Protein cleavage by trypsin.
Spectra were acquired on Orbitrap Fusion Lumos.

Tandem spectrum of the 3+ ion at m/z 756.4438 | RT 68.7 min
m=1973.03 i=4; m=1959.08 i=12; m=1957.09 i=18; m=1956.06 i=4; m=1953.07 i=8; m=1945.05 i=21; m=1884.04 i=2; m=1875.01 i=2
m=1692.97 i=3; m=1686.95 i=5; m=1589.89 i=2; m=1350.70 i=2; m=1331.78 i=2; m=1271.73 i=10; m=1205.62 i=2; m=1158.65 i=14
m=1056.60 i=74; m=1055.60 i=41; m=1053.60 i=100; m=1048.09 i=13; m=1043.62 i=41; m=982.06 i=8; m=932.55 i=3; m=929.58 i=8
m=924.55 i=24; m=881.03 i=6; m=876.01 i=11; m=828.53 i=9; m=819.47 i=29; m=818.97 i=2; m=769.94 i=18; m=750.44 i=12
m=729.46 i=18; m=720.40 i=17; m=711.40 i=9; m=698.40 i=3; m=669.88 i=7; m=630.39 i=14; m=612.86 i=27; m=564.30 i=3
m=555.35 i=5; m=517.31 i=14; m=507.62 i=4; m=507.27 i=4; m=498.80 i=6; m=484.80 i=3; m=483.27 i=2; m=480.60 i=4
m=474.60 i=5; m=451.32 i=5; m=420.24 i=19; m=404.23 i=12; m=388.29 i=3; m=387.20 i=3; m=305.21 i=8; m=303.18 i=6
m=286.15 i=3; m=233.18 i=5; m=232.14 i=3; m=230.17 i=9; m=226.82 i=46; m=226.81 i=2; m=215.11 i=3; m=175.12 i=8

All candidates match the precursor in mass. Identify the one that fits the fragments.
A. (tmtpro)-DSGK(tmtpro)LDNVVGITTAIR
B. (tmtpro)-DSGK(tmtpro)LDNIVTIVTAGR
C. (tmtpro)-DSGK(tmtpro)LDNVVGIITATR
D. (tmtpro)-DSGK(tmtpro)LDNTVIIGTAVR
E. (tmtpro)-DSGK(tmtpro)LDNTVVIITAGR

E fits best.

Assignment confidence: secure
Matched peaks: 175.12: y1, 215.11: y2-NH3, 232.14: y2, 286.15: y3-NH3, 303.18: y3, 305.21: whole tag, 387.20: y4-NH3, 404.23: y4, 420.24: b1, 498.80: b4^2, 507.27: b2, 517.31: y5, 555.35: b5^2, 564.30: b3, 612.86: b6^2, 630.39: y6, 669.88: b7^2, 711.40: b8-H2O^2, 720.40: b8^2, 729.46: y7, 750.44: p-H2O^3, 769.94: b9^2, 819.47: b10^2, 828.53: y8, 876.01: b11^2, 881.03: y14^2, 924.55: y15^2, 929.58: y9, 932.55: b12^2, 1043.62: y10, 1158.65: y11, 1271.73: y12